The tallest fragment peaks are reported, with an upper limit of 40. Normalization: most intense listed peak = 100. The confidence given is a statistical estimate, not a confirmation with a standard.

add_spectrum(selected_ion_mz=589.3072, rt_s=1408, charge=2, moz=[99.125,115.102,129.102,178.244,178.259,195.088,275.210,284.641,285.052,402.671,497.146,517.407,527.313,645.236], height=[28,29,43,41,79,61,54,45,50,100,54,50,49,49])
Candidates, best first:
#1 HGQTEHNVKK, fairly confident, 90%
PTMs: none
Molecular formula: C49H80N18O16
Calculated mass: 1176.6000 Da
Bond coverage: 3 of 9
Neutral mass: 1176.600 Da
Peak annotations: 129.102 = y1-H2O+; 195.088 = b2+; 275.210 = y2+; 402.671 = b7++

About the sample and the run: Yeast (Saccharomyces cerevisiae) strains expressing HA-tagged Tom40 or a Tom40-18 variant were compared with a pdr5-deletion strain carrying the empty p426-ADH vector, four replicates each. The design likely probes proteins associated with the mitochondrial outer membrane translocase Tom40. Sample conditions: organism: Saccharomyces cerevisiae. The sample was digested using trypsin. Peptides were fragmented with HCD.